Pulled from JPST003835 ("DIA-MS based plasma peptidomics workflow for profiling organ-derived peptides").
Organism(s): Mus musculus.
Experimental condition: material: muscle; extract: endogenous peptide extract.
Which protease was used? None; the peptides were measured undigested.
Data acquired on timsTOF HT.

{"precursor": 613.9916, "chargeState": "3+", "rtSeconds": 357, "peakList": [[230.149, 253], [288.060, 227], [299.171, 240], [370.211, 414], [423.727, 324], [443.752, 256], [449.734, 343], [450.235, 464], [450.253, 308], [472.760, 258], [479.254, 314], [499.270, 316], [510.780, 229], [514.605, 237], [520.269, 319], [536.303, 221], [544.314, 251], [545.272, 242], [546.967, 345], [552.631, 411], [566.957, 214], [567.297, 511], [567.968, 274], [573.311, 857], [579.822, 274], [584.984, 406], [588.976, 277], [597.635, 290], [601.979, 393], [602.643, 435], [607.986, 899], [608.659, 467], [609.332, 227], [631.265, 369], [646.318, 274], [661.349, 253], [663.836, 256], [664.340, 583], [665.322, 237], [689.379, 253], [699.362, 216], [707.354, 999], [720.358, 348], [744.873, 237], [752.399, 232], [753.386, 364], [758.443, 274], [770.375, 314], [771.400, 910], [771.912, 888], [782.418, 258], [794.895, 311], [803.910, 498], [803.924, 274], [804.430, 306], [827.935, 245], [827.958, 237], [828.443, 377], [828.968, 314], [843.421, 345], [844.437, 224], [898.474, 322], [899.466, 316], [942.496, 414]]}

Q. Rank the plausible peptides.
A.
* GQLKSGGSQVKSYGQTKS [firm, 99%]

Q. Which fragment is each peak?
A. {"b3": 299.171, "y8(2+)": 449.734, "y9(2+)": 499.270, "y15(3+)": 514.605, "y5": 520.269, "parent-18(3+)": 607.986, "y13(2+)": 663.836, "y6-18": 665.322, "y14(2+)": 707.354, "b15-17(2+)": 744.873, "b15(2+)": 753.386, "y7": 770.375, "y15(2+)": 771.400, "b16-18(2+)": 794.895, "b16(2+)": 803.910, "y16(2+)": 827.935, "y16(2+)+i": 828.443, "b9": 843.421, "y8": 898.474, "b10": 942.496}